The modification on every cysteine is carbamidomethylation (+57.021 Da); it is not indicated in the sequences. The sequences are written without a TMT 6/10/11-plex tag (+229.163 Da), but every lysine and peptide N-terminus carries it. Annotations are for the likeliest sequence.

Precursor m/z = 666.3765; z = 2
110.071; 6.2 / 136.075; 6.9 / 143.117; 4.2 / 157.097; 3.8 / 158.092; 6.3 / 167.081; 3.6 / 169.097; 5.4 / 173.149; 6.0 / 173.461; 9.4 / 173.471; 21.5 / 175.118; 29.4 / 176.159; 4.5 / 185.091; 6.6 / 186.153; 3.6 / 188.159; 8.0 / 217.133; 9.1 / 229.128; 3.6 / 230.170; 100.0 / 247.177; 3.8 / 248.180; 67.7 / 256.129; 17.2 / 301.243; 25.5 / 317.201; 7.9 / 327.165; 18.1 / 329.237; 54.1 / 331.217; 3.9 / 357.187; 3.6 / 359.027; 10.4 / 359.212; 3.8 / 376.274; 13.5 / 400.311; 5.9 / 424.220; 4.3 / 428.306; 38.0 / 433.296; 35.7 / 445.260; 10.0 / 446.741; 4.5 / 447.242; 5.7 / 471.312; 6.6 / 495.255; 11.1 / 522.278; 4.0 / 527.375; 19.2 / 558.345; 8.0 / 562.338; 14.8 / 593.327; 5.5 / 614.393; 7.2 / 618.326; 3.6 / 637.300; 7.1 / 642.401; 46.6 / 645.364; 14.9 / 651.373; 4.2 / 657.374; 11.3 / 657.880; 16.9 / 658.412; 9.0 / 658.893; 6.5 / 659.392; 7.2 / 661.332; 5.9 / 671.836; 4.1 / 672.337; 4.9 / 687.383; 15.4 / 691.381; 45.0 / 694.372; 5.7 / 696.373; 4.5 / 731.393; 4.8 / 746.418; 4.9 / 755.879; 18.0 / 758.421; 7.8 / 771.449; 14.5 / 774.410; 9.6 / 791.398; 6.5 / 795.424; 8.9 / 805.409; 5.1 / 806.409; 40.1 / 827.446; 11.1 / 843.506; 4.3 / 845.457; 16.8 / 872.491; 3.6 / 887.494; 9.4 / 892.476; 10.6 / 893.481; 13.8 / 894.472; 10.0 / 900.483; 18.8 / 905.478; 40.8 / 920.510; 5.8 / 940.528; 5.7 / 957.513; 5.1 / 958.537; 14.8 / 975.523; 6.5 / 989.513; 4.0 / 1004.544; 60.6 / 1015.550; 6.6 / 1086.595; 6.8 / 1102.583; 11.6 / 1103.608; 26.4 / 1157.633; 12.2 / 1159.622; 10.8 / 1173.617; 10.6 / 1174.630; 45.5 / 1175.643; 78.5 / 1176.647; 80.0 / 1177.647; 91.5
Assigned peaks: 175.12 [y1 +R] | 645.36 [y6] | 774.41 [y7 +E] | 887.49 [y8 +L] | 1015.55 [y9 +Q] | 317.20 [b1 +S] | 445.26 [b2 +Q] | 558.35 [b3 +L] | 687.38 [b4 +E] | 758.42 [b5 +A] | 845.46 [b6 +S] | 958.54 [b7 +I] | 1086.60 [b8 +Q] | 1157.63 [b9 +A] | 158.09 [y1-NH3] | 229.13 [y2-NH3] | 357.19 [y3-NH3] | 827.45 [b6-H2O] | 940.53 [b7-H2O] | 659.39 [a4] | 657.37 [p-H2O^2+] | 230.17 [whole tag] | 657.88 [p-H2O^2+ isotope]
Peptide call: SQLEASIQAR [strong]
Modified residues: only the fixed ones; Chemical formula: C53[13C]4H99N16[15N]O19; Backbone bonds with an ion: 9 of 9; Protein's organism: Chaetomium thermophilum; Measured neutral mass: 1330.738 Da

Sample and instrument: The sample was taken from Thermochaetoides thermophila. Conditions of this sample: strain: CGMCC 3.17990; material: mycelium; medium: CCM medium; time: 3 days growth; temperature: 30, 50 and 55 °C mixed in one TMT set; fraction: 2. Digestion protease: trypsin. Mass spectrometer: Q Exactive Plus. Fragmentation method: HCD.